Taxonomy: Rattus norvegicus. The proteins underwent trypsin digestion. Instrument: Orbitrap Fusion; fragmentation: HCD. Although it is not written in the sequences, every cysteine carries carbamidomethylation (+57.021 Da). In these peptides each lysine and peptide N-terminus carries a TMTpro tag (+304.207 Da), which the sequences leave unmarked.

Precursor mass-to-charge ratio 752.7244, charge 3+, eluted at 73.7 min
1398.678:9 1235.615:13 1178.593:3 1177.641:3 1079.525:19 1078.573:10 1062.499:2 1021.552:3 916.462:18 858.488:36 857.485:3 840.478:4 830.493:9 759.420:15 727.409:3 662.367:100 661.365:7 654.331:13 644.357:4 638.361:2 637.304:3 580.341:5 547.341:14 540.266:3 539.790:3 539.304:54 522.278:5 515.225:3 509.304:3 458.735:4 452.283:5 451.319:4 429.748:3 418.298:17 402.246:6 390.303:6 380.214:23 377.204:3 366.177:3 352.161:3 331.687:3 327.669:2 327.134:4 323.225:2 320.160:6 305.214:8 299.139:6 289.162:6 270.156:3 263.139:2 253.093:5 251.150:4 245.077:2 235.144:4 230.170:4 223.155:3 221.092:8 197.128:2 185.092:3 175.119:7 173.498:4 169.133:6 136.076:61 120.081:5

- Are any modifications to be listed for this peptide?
  No, none.

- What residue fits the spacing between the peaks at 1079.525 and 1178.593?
  Observed difference: 99.068. Matching residue: valine (V). Residue mass: 99.068.

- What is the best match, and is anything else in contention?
  IEDPVYGVYYVDHINR
Reliability: high

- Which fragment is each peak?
  * 136.076 = imm(Y)
* 169.133 = int(PV-CO)
* 175.119 = y1
* 197.128 = int(PV)
* 221.092 = int(YG)
* 223.155 = int(HI-CO)
* 235.144 = int(VY-CO)
* 245.077 = int(ED)
* 251.150 = int(HI)
* 253.093 = int(DH)
* 263.139 = int(VY)
* 270.156 = y4++
* 289.162 = y2
* 299.139 = int(YY-CO)
* 305.214 = intact tag
* 320.160 = int(VYG)
* 327.134 = int(YY)
* 327.669 = y5++
* 352.161 = int(VDH)
* 366.177 = int(DHI)
* 377.204 = y6++
* 390.303 = a1
* 402.246 = y3
* 418.298 = b1
* 458.735 = y7++
* 515.225 = int(YVDH)
* 522.278 = y4-NH3
* 539.304 = y4
* 540.266 = y8++
* 547.341 = b2
* 637.304 = y5-NH3
* 644.357 = b3-H2O
* 654.331 = y5
* 662.367 = b3
* 759.420 = b4
* 830.493 = a5
* 840.478 = b5-H2O
* 858.488 = b5
* 916.462 = y7
* 1021.552 = b6
* 1062.499 = y8-NH3
* 1078.573 = b7
* 1079.525 = y8
* 1177.641 = b8
* 1178.593 = y9
* 1235.615 = y10
* 1398.678 = y11

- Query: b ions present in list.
  b1, b2, b3, b4, b5, b6, b7 and b8.

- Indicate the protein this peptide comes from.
  Membrane-associated guanylate kinase, WW and PDZ domain-containing protein 1 (Magi1, Q4L1J4), residues 368 to 383.